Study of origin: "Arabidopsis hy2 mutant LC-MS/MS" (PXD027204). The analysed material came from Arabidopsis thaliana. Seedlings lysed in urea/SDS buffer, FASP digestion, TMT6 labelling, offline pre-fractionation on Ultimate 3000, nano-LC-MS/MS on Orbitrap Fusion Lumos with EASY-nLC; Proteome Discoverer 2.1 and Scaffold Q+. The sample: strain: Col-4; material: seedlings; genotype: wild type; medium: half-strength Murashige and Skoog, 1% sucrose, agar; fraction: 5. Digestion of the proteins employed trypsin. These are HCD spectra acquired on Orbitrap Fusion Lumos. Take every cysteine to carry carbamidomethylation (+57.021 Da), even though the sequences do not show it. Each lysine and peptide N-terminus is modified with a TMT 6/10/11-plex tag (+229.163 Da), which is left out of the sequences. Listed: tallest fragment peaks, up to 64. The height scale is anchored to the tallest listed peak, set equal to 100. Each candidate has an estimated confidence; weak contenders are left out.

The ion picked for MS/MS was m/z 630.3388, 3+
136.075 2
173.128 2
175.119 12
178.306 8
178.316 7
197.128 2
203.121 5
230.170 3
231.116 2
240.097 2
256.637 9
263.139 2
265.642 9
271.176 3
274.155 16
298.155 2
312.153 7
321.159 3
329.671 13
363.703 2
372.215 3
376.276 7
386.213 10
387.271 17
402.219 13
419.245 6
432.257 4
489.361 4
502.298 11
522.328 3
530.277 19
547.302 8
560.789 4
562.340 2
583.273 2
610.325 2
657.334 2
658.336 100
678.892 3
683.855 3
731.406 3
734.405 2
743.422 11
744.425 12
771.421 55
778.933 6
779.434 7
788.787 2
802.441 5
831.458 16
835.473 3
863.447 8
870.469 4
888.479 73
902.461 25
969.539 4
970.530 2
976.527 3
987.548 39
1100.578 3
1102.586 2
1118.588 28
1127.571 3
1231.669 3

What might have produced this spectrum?
GDQQIMVGSLEDVLR (0.99)

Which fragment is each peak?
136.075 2 ?
173.128 2 ?
175.119 12 y1
178.306 8 ?
178.316 7 ?
197.128 2 ?
203.121 5 internal MV-CO
230.170 3 intact tag
231.116 2 internal MV
240.097 2 ?
256.637 9 ?
263.139 2 ?
265.642 9 ?
271.176 3 y2-NH3
274.155 16 ?
298.155 2 ?
312.153 7 ?
321.159 3 ?
329.671 13 ?
363.703 2 ?
372.215 3 ?
376.276 7 ?
386.213 10 ?
387.271 17 y3
402.219 13 b2
419.245 6 ?
432.257 4 ?
489.361 4 ?
502.298 11 y4
522.328 3 ?
530.277 19 b3
547.302 8 ?
560.789 4 ?
562.340 2 ?
583.273 2 ?
610.325 2 ?
657.334 2 ?
658.336 100 b4
678.892 3 ?
683.855 3 ?
731.406 3 ?
734.405 2 ?
743.422 11 a5
744.425 12 y6
771.421 55 b5
778.933 6 ?
779.434 7 ?
788.787 2 ?
802.441 5 ?
831.458 16 y7
835.473 3 ?
863.447 8 ?
870.469 4 y8-H2O
888.479 73 y8
902.461 25 b6
969.539 4 y9-H2O
970.530 2 ?
976.527 3 ?
987.548 39 y9
1100.578 3 y10-H2O
1102.586 2 ?
1118.588 28 y10
1127.571 3 b9-H2O
1231.669 3 y11

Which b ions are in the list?
b2, b3, b4, b5 and b6.

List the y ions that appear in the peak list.
y1, y3, y4, y6, y7, y8, y9, y10 and y11.